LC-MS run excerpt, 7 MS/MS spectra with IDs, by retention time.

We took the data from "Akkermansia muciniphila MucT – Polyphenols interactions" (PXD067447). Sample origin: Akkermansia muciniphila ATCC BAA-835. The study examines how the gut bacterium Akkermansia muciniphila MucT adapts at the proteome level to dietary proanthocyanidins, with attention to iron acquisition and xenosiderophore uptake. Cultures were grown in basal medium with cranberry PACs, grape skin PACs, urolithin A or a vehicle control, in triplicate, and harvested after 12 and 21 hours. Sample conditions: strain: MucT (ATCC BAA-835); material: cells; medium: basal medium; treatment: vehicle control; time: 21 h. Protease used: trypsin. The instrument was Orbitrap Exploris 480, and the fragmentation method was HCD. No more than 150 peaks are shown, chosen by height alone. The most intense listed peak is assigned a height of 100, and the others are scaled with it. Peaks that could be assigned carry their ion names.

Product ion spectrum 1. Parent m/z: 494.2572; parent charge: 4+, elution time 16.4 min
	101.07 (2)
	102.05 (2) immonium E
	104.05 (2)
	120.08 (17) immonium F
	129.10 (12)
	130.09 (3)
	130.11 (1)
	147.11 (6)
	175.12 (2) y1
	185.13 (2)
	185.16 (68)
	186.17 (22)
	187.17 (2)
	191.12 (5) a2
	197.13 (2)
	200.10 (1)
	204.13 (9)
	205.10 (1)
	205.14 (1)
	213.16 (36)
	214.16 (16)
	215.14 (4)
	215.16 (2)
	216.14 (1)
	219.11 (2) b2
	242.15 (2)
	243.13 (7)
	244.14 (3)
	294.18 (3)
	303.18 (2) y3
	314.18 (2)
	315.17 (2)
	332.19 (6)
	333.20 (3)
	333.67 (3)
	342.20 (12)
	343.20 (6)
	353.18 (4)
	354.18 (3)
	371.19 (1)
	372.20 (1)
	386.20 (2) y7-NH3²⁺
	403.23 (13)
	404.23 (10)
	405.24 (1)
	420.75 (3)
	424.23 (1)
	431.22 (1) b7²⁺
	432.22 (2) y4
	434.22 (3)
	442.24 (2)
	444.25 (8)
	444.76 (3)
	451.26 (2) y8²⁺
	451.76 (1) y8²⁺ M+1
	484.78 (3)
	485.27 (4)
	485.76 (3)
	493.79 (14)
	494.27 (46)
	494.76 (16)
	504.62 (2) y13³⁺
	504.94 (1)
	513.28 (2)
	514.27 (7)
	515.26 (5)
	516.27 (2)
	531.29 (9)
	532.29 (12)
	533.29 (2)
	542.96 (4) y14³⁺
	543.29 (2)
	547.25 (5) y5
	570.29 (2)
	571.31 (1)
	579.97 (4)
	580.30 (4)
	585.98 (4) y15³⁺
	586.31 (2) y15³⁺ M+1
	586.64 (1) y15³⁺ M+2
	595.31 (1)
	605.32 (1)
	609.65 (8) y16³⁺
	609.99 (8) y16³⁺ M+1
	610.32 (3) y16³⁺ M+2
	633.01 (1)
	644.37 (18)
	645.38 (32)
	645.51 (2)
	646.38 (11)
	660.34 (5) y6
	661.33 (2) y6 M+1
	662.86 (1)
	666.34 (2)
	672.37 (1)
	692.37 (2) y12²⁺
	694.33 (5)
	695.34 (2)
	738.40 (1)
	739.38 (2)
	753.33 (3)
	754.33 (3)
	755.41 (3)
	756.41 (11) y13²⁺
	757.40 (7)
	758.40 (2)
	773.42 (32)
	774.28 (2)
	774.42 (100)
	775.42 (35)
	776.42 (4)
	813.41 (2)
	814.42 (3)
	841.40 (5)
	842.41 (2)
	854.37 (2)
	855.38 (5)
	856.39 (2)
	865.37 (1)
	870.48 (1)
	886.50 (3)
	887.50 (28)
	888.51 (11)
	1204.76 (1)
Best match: FAEDKNRPDLKLDEAGR (prob. 90%)
Probable co-eluting peptide: VLELQAQGK [z=2] - y1 147.11, y2 204.13, b2 213.16, y3 332.19, b3 342.20, y4 403.23, y5 531.29, y6 644.37, y7 773.42, y8 886.50

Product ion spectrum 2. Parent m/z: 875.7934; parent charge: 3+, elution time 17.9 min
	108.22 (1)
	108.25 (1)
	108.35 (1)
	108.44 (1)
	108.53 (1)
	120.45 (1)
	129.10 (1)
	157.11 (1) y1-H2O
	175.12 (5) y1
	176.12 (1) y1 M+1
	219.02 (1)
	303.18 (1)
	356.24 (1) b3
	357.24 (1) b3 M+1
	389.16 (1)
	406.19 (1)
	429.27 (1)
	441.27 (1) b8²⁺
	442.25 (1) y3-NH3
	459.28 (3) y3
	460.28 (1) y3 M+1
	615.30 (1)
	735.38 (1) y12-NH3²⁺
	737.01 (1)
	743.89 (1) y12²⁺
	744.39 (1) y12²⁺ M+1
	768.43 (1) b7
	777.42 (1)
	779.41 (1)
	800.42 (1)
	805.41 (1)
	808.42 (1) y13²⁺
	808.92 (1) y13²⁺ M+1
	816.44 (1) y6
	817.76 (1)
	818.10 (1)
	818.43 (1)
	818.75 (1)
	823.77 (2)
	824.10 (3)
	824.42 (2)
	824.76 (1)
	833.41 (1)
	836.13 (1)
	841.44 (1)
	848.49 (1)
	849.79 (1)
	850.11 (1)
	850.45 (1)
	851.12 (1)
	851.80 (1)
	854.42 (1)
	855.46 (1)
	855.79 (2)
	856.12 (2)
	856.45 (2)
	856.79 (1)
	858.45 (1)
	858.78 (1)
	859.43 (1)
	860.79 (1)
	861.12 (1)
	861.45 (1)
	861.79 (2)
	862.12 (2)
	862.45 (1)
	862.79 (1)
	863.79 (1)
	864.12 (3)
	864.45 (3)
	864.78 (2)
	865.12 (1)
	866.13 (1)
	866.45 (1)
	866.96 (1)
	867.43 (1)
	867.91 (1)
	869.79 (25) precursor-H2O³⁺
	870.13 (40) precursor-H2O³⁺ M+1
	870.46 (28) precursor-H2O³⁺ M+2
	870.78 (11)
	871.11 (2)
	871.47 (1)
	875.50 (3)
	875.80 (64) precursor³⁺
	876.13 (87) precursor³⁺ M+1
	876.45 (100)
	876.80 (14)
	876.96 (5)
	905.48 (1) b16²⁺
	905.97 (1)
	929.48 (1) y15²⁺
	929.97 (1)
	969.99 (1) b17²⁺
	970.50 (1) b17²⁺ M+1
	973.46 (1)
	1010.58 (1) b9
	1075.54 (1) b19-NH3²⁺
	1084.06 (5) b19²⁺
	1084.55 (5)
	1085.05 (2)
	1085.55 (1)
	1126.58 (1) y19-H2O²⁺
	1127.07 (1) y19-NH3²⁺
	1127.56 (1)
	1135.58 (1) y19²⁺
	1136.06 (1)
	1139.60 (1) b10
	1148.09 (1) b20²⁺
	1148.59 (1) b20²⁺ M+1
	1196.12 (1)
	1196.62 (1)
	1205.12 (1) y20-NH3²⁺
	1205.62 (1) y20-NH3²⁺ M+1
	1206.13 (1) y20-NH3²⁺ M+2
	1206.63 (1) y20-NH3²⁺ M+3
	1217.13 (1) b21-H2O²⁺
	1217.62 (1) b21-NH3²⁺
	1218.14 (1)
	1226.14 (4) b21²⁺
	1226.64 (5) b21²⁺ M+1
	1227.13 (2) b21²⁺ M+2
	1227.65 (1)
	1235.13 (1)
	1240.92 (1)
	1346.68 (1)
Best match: KARPVSELEEQGLSREEIDQRR (prob. 90%)

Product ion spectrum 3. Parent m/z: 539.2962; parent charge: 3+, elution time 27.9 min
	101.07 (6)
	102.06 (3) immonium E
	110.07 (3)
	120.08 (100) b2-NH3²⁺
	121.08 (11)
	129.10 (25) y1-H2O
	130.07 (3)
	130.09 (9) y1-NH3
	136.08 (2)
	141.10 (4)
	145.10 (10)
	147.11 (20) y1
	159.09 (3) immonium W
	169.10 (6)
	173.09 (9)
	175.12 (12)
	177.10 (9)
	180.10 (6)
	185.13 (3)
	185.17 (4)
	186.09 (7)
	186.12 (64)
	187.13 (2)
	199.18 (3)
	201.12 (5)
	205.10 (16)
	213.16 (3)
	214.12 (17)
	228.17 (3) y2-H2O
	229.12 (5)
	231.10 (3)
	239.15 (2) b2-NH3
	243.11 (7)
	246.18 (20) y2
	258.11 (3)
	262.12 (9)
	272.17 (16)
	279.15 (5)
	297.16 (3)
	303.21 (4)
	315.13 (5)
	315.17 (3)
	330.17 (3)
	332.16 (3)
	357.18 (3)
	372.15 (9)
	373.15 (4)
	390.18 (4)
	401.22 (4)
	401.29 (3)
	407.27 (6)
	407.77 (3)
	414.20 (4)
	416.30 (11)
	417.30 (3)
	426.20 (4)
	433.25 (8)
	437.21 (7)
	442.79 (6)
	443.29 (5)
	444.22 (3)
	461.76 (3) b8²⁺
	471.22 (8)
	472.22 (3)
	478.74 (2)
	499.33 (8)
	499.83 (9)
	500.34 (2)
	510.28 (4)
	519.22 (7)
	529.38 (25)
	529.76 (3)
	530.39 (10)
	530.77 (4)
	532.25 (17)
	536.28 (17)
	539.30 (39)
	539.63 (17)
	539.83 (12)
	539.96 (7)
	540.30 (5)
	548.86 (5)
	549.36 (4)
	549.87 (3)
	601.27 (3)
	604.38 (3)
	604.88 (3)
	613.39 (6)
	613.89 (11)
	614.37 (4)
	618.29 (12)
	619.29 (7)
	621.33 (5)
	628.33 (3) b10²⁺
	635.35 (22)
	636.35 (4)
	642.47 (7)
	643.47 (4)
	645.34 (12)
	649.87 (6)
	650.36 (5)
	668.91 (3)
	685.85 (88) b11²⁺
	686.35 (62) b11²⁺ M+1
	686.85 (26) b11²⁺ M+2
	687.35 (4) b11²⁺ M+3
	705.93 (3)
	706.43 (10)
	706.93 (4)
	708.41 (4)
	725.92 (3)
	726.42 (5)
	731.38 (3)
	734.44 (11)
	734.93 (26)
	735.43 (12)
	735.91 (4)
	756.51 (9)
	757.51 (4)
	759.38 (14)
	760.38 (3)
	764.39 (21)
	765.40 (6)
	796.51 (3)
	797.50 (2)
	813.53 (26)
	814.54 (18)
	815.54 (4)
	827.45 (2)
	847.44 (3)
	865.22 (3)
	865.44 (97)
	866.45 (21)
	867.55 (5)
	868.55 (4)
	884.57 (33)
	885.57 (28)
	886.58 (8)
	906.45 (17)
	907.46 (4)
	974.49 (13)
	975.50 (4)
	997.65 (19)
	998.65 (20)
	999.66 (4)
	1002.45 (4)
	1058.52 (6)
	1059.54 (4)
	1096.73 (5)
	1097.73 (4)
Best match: VRLPNGREFWDVK (prob. 90%)

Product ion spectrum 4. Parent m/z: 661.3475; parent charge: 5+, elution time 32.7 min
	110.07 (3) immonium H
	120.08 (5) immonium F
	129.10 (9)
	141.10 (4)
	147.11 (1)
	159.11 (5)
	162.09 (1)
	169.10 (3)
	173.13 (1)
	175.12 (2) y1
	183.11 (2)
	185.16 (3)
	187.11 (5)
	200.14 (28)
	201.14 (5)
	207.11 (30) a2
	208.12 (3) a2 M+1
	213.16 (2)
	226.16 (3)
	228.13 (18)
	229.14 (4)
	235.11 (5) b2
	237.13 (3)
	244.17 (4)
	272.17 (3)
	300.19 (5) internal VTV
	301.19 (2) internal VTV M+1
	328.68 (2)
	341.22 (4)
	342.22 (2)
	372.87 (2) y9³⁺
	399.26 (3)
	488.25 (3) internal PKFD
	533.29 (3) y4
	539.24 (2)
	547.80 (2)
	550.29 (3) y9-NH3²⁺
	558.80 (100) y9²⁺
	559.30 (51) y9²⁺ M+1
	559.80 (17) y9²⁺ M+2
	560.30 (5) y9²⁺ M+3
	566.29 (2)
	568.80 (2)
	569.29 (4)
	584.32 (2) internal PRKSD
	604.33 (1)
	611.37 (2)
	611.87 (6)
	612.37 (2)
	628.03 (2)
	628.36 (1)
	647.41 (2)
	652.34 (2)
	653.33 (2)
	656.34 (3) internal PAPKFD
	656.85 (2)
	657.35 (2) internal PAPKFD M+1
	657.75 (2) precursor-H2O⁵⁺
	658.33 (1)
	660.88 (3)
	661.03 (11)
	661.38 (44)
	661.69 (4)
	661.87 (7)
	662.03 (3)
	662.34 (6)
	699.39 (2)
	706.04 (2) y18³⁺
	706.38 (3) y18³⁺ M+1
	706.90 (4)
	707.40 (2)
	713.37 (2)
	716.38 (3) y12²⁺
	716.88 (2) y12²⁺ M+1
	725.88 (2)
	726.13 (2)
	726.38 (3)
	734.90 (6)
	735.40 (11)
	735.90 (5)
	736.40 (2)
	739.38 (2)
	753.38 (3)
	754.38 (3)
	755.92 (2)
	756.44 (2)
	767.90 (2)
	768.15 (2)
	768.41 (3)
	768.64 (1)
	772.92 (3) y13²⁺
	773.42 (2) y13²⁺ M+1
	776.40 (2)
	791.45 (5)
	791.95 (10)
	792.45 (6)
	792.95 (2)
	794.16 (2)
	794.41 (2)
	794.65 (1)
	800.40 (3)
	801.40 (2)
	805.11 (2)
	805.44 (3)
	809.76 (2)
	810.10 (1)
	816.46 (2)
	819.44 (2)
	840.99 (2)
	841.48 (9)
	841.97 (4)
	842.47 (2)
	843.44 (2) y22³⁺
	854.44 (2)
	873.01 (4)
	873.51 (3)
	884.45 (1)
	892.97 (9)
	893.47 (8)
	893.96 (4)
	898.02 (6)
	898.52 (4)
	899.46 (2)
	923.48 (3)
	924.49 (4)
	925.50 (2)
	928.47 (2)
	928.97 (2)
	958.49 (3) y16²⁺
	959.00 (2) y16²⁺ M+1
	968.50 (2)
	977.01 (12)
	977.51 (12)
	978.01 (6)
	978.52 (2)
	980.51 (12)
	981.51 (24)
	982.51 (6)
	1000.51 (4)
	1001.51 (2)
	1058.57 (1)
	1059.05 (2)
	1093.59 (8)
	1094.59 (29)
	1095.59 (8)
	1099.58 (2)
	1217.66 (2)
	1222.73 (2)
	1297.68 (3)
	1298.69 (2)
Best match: SFPAPKFDPTVTVSFHLTVDPRKSDQMVR (prob. 90%)

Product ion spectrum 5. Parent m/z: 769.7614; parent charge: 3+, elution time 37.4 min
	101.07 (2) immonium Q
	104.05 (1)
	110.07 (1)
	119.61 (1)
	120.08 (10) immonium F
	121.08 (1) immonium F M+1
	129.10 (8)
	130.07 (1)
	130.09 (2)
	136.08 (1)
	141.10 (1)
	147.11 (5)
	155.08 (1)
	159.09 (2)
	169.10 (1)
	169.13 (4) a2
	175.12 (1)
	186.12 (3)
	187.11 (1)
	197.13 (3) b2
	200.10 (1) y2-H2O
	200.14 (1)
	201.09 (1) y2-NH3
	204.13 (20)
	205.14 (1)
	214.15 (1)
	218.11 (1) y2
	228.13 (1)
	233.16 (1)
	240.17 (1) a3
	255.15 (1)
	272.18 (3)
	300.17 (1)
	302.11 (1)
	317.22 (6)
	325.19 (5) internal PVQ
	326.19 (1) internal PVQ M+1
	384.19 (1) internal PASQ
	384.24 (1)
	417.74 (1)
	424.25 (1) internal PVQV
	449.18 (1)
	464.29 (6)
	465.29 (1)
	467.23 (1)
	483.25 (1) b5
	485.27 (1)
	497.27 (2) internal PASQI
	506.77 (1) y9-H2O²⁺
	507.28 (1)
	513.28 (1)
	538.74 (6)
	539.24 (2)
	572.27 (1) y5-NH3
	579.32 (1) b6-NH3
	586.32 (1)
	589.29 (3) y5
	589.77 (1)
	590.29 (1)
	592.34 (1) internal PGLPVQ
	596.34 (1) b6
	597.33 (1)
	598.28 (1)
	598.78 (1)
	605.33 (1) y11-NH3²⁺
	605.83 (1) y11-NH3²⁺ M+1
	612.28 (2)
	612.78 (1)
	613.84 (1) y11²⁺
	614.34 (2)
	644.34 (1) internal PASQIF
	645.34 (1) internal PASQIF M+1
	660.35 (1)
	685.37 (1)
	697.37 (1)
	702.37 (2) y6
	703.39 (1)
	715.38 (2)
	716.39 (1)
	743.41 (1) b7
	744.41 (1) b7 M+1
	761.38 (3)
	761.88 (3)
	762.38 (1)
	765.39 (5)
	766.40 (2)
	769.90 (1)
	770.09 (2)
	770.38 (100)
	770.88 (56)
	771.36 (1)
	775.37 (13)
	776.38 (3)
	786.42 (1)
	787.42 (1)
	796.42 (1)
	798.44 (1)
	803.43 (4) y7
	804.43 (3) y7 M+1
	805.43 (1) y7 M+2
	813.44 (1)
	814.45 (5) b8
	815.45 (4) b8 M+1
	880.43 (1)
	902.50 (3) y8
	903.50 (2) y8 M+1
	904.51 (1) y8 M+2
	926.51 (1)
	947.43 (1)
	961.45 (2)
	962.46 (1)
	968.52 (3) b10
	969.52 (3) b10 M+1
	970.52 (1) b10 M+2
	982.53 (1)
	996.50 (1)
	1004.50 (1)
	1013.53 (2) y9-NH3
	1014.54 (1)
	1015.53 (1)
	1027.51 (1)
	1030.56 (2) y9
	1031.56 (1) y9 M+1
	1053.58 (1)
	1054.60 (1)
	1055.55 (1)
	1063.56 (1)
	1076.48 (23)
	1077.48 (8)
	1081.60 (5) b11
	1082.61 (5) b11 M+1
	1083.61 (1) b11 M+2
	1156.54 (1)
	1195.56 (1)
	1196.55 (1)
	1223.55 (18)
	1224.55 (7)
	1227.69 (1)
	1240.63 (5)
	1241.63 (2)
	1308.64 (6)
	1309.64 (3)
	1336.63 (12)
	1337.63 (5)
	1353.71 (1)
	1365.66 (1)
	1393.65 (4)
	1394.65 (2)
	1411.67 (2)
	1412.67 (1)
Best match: VPASQIFAPGLPVQVTIKDQQA (prob. 99%)
Probable co-eluting peptide: GGIREFDWDFIGK [z=2] - y1 147.11, y2 204.13, b3 228.13, y3 317.22, b4 384.24, y4 464.29, b5 513.28, b6 660.35, y6 765.39, b7 775.37, b8 961.45, b9 1076.48, y9 1156.54, b10 1223.55, b11 1336.63, b12 1393.65

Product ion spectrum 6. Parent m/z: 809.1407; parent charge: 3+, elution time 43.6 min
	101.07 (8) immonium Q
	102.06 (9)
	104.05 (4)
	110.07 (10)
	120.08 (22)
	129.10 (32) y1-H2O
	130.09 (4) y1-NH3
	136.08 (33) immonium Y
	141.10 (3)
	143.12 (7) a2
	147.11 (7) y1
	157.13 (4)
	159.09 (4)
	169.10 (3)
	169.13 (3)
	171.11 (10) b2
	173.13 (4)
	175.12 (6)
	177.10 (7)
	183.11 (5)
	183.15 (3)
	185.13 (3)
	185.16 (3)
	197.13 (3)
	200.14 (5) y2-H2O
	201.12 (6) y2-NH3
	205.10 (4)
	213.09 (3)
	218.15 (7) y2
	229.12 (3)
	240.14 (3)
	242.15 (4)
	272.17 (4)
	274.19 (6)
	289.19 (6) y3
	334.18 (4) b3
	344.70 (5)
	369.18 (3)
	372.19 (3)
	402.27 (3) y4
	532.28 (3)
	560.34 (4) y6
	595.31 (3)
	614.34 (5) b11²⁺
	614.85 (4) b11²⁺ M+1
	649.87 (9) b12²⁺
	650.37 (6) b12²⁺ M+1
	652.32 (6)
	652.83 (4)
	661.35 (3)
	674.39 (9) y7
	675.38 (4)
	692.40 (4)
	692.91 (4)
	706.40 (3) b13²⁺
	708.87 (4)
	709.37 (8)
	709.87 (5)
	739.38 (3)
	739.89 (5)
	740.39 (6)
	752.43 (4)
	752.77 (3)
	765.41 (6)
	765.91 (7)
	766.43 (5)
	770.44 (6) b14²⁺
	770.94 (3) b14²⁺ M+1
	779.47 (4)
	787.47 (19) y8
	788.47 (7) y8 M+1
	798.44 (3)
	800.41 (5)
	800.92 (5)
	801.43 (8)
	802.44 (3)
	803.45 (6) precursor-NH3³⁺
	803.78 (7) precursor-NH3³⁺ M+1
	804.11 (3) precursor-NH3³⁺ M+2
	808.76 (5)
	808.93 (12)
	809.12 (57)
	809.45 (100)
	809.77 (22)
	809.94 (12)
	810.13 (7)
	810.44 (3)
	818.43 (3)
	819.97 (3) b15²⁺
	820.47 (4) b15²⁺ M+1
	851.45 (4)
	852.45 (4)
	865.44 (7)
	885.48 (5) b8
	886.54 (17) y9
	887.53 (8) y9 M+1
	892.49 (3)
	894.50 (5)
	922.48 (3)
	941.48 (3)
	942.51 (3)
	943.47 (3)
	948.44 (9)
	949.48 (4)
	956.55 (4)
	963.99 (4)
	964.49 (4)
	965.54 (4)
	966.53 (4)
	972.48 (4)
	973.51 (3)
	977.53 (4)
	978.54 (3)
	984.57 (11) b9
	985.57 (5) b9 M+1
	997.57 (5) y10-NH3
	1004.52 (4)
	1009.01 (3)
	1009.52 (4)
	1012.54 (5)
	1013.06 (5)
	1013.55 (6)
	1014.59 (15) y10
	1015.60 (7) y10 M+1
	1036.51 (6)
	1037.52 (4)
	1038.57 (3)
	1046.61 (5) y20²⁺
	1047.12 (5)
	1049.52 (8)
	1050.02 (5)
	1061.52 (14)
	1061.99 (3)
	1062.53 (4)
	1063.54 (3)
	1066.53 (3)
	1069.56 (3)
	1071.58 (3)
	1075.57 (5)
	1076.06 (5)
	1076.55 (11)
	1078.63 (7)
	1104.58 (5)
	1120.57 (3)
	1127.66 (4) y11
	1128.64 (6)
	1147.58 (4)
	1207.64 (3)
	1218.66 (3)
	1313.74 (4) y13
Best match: VAYPIRANVKDALQVLNSALAAK (prob. 99%)

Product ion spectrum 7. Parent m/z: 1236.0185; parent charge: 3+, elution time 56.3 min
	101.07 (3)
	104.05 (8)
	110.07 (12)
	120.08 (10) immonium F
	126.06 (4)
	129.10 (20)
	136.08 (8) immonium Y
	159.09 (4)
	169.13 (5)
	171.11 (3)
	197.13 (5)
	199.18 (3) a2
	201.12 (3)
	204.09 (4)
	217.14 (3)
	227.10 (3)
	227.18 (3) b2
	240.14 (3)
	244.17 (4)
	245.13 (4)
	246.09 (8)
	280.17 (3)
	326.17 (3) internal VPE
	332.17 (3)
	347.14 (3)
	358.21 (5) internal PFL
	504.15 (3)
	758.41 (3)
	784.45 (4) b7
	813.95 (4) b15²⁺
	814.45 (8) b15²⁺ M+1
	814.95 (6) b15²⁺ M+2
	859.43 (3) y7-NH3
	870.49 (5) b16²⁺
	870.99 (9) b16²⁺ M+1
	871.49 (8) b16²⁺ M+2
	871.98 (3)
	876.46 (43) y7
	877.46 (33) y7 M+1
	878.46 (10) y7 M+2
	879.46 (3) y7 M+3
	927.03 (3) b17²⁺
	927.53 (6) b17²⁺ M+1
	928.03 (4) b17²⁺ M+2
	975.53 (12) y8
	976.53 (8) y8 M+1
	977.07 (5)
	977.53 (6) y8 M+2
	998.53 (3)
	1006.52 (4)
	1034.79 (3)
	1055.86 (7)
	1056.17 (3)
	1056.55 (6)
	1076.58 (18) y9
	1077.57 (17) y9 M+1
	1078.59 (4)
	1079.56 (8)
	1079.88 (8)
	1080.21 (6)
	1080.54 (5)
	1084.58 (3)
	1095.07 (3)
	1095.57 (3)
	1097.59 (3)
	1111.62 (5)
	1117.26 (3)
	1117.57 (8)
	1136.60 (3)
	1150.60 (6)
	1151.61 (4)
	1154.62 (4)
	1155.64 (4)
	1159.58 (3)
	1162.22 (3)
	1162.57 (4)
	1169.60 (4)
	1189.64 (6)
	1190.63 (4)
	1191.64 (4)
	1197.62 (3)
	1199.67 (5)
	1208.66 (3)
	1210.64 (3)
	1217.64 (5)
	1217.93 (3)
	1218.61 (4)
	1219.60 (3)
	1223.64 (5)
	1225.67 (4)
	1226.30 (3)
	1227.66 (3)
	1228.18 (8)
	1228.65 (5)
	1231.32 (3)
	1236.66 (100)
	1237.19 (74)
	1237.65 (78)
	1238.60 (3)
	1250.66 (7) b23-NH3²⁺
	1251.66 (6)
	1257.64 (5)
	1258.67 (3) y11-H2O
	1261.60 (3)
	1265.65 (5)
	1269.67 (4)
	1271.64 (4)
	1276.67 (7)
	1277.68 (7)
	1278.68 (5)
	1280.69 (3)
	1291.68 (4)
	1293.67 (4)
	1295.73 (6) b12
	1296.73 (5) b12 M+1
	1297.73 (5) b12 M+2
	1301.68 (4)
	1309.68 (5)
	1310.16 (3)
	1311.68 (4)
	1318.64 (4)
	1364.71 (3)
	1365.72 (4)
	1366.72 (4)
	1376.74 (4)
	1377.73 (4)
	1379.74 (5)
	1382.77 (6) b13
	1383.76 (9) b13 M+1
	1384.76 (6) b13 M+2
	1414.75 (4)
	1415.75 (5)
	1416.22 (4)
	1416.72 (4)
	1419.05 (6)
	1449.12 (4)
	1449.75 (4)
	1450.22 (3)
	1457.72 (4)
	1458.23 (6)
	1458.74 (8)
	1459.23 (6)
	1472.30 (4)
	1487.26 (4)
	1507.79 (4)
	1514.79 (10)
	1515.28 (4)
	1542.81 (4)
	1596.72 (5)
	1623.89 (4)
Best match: IIIDDLTARVNASPFLIVVDYTSITVPEFTNLR (prob. 90%)